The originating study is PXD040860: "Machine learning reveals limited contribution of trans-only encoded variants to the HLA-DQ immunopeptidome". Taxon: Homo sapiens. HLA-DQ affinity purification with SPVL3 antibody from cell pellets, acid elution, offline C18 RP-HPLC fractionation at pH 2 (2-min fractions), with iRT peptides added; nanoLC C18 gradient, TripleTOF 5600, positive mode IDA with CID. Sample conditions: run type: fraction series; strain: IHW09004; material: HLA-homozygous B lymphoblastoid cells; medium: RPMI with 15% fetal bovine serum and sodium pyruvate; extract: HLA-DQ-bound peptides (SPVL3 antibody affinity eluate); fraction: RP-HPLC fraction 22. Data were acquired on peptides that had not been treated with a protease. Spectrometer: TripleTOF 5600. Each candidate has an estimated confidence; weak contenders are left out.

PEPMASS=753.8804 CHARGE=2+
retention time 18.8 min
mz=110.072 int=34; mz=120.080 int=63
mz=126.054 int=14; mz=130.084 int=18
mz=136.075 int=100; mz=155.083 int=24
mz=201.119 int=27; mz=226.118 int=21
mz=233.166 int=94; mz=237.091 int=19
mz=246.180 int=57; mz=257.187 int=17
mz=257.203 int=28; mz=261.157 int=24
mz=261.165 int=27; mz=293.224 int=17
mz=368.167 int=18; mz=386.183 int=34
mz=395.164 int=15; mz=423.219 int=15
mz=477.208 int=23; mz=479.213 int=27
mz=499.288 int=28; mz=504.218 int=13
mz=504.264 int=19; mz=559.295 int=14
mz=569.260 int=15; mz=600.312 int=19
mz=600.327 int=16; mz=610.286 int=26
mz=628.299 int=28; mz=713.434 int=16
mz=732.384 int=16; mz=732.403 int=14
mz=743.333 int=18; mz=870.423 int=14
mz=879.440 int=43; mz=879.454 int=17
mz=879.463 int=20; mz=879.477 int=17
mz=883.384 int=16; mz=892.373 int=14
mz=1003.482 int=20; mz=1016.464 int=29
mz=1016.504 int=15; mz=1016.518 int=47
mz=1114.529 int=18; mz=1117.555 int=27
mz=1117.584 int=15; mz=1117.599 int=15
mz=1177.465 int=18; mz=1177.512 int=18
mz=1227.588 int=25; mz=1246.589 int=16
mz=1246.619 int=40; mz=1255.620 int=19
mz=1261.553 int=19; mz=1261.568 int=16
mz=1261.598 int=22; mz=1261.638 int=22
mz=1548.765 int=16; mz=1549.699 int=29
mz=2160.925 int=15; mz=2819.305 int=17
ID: FLETHFLDEEVK (prob. 99%)
Modified residues: none | Elemental formula: C70H103N15O22 | Matched intensity: 35% | Protein: Ferritin light chain (FTL, P02792) | Position in protein: 129-140 | Order taken from the database: F1-L2, F6-D8, V11-K12
Ions assigned: 246.180 = y2, 504.264 = y4, 879.440 = y7, 1016.504 = y8, 1117.555 = y9, 1246.589 = y10, 261.157 = b2, 628.299 = b5, 1003.482 = b8, 1261.568 = b10, 130.084 = y1-NH3, 233.166 = a2, 600.312 = a5, 368.167 = int. THF-H2O, 386.183 = int. THF, 110.072 = imm H, 120.080 = imm F